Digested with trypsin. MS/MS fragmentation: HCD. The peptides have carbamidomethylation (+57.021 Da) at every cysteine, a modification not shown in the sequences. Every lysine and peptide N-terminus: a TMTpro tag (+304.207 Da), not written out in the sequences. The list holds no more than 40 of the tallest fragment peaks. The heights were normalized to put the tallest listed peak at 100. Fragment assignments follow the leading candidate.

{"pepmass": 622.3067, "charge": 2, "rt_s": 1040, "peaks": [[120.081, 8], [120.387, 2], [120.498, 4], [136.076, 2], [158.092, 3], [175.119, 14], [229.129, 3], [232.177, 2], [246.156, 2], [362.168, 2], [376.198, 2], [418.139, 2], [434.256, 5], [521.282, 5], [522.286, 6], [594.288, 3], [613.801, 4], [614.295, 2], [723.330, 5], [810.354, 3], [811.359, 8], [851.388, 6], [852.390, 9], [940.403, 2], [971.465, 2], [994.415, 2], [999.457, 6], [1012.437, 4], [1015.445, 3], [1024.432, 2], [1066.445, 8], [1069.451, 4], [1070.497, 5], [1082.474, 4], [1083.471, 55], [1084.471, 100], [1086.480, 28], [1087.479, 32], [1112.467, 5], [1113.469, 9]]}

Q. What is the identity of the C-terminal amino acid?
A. R, arginine.

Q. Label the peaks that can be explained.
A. {"y1 +R": 175.12, "y2 +A": 246.16, "y4 +QF": 521.28, "y6 +CE": 810.35, "b1 +E": 434.26, "b2 +C": 594.29, "b3 +E": 723.33, "b4 +Q": 851.39, "y1-NH3": 158.09, "y2-NH3": 229.13, "y3-NH3": 376.20, "imm(F)": 120.08}

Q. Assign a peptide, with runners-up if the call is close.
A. ECEQFAR 99%

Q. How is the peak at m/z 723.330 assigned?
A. m/z 723.330 is assigned as b3, that is, the first 3 residues (ECE), charge 1+.